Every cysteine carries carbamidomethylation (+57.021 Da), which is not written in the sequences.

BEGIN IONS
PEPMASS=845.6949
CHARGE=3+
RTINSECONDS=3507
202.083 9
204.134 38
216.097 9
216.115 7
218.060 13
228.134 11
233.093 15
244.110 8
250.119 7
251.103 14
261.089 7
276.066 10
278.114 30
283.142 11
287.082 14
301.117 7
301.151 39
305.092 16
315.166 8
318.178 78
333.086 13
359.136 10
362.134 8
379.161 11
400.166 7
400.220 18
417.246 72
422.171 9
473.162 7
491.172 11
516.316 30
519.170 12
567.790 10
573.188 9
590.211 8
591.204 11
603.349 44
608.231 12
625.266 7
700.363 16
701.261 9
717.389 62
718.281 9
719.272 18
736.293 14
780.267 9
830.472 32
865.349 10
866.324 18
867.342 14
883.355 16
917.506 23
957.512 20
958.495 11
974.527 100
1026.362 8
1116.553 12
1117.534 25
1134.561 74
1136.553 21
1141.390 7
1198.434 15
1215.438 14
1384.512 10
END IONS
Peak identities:
| m/z | ion |
|---|---|
| 202.083 | internal-NS |
| 204.134 | y2 |
| 216.097 | internal-NT |
| 216.115 | internal-GW-CO |
| 218.060 | internal-CG |
| 228.134 | internal-LN |
| 244.110 | internal-GW |
| 250.119 | a2 |
| 261.089 | b2-NH3 |
| 276.066 | internal-CD |
| 278.114 | b2 |
| 287.082 | internal-CGS-H2O |
| 301.117 | internal-GDQ |
| 301.151 | y3-NH3 |
| 305.092 | internal-CGS |
| 315.166 | internal-SLN |
| 318.178 | y3 |
| 333.086 | internal-CDG |
| 359.136 | internal-DGW |
| 362.134 | b3-NH3 |
| 379.161 | b3 |
| 400.220 | y4-NH3 |
| 417.246 | y4 |
| 491.172 | internal-WCGS |
| 516.316 | y5 |
| 519.170 | internal-CDGW |
| 567.790 | y11++ |
| 591.204 | b6-NH3 |
| 603.349 | y6 |
| 608.231 | b6 |
| 700.363 | y7-NH3 |
| 717.389 | y7 |
| 718.281 | b7-H2O |
| 719.272 | b7-NH3 |
| 736.293 | b7 |
| 830.472 | y8 |
| 865.349 | b8-H2O |
| 866.324 | b8-NH3 |
| 883.355 | b8 |
| 917.506 | y9 |
| 957.512 | y10-NH3 |
| 974.527 | y10 |
| 1026.362 | b9-NH3 |
| 1116.553 | y11-H2O |
| 1117.534 | y11-NH3 |
| 1134.561 | y11 |
| 1141.390 | b10-NH3 |
| 1215.438 | b11 |
Sequences that fit:
  YNTGGDQFCDGWCGSLNSVVNGK (prob. 0.99)
Calculated monoisotopic mass: 2534.0591 Da | Bond coverage: 16 of 22 | Observed mass: 2534.063 Da | Order taken from the database: Y1-N2, G4-D6, C9-G11, G22-K23

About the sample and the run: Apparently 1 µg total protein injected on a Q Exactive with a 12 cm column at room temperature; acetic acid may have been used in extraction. The proteins had been digested by trypsin. The method of fragmentation was HCD.